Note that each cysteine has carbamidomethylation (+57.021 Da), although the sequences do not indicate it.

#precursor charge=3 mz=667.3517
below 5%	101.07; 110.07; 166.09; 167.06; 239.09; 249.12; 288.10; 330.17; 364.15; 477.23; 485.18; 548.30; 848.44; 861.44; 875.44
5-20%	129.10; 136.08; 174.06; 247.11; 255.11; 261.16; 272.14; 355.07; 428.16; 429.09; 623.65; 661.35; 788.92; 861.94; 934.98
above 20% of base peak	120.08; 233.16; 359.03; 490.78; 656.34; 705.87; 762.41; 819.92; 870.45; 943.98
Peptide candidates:
1. IFTDLVSEDTRKGTVRY: high
Formula: C88H142N24O29
Theoretical neutral mass: 1999.0375 Da
Mass error: -2.1 ppm
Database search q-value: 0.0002
Precursor neutral mass: 1999.033 Da
Peak annotations:
m/z 120.08: imm F
m/z 136.08: imm Y
m/z 233.16: a2
m/z 249.12: internal-FT
m/z 261.16: b2
m/z 330.17: internal-TDL
m/z 364.15: internal-FTD
m/z 477.23: b4
m/z 490.78: y8 2+
m/z 548.30: y9 2+
m/z 656.34: y11 2+
m/z 661.35: precursor-H2O 3+
m/z 705.87: y12 2+
m/z 762.41: y13 2+
m/z 819.92: y14 2+
m/z 861.44: y15-H2O 2+
m/z 861.94: y15-NH3 2+
m/z 870.45: y15 2+
m/z 934.98: y16-H2O 2+
m/z 943.98: y16 2+

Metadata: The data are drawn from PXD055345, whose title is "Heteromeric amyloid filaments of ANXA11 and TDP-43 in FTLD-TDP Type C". Sampled organism(s): Homo sapiens. The sample: material: prefrontal cortex, sarkosyl-insoluble filament extract; clinical group: FTLD-TDP type C; extract: sarkosyl-insoluble, chymotrypsin digest; fraction: 1. Enzyme used for proteolysis: chymotrypsin. The measurements used Q Exactive Plus as the mass spectrometer and HCD for fragmentation.